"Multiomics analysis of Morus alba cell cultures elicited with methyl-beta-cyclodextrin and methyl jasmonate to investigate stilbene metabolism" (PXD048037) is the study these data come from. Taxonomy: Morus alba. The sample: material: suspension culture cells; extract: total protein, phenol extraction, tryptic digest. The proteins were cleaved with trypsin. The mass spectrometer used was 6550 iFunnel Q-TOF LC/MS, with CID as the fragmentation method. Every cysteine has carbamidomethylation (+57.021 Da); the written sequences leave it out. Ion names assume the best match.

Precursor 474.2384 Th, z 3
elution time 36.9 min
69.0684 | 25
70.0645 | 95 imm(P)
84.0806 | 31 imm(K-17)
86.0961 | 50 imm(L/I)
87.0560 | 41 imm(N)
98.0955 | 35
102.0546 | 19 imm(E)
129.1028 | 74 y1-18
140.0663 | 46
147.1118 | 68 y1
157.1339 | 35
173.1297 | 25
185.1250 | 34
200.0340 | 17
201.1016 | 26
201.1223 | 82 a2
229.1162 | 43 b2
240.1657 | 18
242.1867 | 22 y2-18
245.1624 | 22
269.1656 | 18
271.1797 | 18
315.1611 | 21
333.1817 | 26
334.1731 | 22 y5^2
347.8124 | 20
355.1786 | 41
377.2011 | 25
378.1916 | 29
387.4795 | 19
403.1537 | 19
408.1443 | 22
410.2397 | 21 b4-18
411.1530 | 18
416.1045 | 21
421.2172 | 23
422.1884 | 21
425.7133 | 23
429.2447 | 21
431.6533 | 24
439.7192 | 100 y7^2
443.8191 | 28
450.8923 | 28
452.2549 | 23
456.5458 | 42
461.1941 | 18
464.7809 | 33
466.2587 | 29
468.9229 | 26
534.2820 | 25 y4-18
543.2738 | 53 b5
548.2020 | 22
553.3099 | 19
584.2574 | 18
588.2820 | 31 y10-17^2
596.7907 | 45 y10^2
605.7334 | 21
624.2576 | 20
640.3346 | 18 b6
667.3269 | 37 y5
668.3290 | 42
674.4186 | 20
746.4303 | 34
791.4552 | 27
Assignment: DLKADPNDEYLK
How sure: 90%
Not ruled out: -
Modified residues: none | Precursor error: +3.7 ppm | Share of listed intensity explained: 43% | Bond coverage: 5 of 11 | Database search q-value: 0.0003 | Source protein: Annexin (L484_022108, W9QYY2) | Protein positions: 219-230 | Measured neutral mass: 1419.693 Da